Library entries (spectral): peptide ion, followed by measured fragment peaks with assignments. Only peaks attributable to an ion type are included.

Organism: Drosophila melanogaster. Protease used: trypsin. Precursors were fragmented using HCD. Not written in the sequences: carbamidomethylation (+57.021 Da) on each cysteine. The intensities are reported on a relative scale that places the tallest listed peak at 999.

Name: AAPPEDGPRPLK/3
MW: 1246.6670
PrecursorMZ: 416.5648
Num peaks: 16
102.056 121 imm. E
115.087 734 a2
129.103 999 y1-H2O
130.087 411 y1-NH3
143.082 496 b2
147.114 320 y1
334.218 194 y6++
342.131 201 internal-PED
369.207 231 y10+++
439.184 223 internal-PPED
504.780 695 y9++
553.307 587 y10++
667.428 433 y6
782.453 242 y7
911.500 241 y8
1008.548 233 y9
Confidence: 99%